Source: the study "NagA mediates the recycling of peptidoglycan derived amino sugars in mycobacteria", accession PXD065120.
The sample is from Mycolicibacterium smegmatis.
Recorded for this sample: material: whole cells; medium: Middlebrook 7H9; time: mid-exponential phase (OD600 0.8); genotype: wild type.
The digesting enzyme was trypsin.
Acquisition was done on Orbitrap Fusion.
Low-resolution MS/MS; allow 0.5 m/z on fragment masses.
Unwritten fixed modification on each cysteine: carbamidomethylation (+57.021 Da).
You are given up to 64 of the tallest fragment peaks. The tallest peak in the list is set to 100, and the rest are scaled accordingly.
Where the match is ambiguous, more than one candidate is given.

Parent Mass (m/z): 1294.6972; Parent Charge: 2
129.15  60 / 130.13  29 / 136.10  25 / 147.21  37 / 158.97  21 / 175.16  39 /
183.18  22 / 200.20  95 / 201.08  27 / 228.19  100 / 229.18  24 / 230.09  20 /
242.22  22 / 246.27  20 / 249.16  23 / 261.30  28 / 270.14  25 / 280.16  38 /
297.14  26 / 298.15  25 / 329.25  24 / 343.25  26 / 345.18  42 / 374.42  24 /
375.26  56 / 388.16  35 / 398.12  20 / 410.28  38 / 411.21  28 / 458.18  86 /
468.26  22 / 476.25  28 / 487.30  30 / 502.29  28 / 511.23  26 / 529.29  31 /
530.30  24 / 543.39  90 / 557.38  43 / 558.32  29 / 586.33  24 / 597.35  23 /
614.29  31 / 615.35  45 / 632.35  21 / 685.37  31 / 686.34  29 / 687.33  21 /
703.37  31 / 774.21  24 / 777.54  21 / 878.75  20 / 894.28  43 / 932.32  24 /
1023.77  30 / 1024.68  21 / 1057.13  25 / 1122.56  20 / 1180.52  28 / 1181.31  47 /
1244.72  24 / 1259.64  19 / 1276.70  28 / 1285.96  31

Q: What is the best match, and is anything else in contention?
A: {"NLFTVGAVPEVARPWSSYAPTVVK": "99%"}

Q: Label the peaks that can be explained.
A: y1 = 147.21 | y2 = 246.27 | y3 = 345.18 | y5 = 543.39 | y7 = 777.54 | y16++ = 894.28 | y20++ = 1057.13 | y22++ = 1181.31 | b2 = 228.19 | b3 = 375.26 | b4 = 476.25 | b6 = 632.35 | b7 = 703.37 | b19++ = 1023.77 | y1-H2O = 129.15 | y6-NH3 = 597.35 | b4-H2O = 458.18 | b5-H2O = 557.38 | b6-NH3 = 615.35 | b7-H2O = 685.37 | a2 = 200.20 | y6 or b6-H2O = 614.29 | precursor-H2O++ = 1285.96 | imm Y = 136.10

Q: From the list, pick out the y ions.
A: y1, y2, y3, y5, y7, y16, y20 and y22.

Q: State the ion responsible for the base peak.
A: At m/z 228.19 the ion is b2, which denotes the first 2 residues (NL), charge 1+.